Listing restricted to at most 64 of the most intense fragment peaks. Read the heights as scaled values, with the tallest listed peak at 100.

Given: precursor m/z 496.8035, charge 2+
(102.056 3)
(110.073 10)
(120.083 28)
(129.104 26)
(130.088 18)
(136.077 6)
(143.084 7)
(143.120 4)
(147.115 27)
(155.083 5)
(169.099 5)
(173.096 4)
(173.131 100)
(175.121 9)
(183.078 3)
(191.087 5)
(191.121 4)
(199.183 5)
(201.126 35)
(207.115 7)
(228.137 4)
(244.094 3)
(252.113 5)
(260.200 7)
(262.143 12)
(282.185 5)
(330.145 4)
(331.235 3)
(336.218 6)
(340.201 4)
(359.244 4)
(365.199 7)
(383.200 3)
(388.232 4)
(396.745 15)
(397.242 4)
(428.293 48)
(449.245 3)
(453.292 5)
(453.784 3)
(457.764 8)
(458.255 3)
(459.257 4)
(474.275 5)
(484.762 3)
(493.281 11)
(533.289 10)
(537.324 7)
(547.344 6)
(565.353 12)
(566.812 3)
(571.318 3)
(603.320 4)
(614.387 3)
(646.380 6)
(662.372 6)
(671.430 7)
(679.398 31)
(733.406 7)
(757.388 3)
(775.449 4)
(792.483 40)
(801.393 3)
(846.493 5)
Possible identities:
1. SLINHPAIK	99%
Molecular formula: C45H77N13O12
Calculated monoisotopic mass: 991.5815 Da
Precursor error: +11.1 ppm
Bonds covered: 8 of 8
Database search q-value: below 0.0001
Neutral mass: 991.592 Da
Order not fixed by the main ion series: none
Assignments: 110.073 is H immonium | 129.104 is y1-H2O | 130.088 is y1-NH3 | 147.115 is y1 | 169.099 is PA internal | 173.131 is a2 | 201.126 is b2 | 228.137 is IN internal | 252.113 is NH internal | 260.200 is y2 | 282.185 is PAI internal | 331.235 is y3 | 340.201 is y6^2+ | 365.199 is INH internal | 388.232 is y7-NH3^2+ | 396.745 is y7^2+ | 428.293 is y4 | 453.292 is y8^2+ | 565.353 is y5 | 662.372 is b6 | 679.398 is y6 | 733.406 is b7 | 775.449 is y7-NH3 | 792.483 is y7 | 846.493 is b8

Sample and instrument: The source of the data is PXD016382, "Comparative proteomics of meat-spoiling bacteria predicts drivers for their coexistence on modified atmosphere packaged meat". Conditions of this sample: material: bacterial cells; medium: meat simulation medium; time: exponential growth phase. Protease: trypsin. How were the spectra acquired? On Q Exactive HF-X, using HCD.